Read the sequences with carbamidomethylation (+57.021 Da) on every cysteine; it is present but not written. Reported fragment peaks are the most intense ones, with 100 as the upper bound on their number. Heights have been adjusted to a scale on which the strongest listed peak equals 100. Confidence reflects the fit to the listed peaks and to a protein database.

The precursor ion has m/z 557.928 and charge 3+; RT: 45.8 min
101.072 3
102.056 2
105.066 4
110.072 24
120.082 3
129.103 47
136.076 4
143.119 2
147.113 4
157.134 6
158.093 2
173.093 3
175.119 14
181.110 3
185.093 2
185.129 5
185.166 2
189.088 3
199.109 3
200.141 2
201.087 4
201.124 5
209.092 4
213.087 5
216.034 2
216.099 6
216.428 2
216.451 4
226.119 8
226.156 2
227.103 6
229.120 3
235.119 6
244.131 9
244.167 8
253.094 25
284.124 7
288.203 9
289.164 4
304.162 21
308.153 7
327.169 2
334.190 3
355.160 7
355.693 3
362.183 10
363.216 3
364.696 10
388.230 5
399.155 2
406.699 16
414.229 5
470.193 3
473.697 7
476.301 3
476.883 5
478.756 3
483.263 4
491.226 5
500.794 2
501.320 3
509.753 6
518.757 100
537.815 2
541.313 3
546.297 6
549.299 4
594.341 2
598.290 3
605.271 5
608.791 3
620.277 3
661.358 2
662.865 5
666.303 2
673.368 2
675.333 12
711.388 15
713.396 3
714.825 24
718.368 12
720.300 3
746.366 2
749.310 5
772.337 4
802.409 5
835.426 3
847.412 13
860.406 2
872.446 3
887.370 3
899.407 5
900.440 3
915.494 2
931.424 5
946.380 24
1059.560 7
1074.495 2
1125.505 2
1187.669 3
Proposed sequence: KDPDAAKPEDWDER
Posterior probability: 0.99
Chemical formula: C71H106N20O27
Share of listed intensity explained: 21%
Backbone bonds with an ion: 10 of 13
Taxon: Mus musculus
Peptide ends: one end was not made by the enzyme
Order taken from the database: P8-E9, W11-D12
Fragment assignments: 175.12: y1 | 304.16: y2 | 605.27: y4 | 720.30: y5 | 946.38: y7 | 473.70: y7(2+) | 1074.50: y8 | 608.79: y10(2+) | 666.30: y11(2+) | 714.83: y12(2+) | 476.88: y12(3+) | 772.34: y13(2+) | 244.13: b2 | 598.29: b6 | 158.09: y1-17 | 226.12: b2-18 | 227.10: b2-17 | 102.06: imm E

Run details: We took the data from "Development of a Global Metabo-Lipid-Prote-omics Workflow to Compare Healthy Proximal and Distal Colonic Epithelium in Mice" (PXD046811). Source organism: Mus musculus. Sample conditions: genotype: wild type; health: healthy. The digesting enzyme was trypsin. The fragmentation method was HCD, and the measurements were made on Q Exactive HF-X.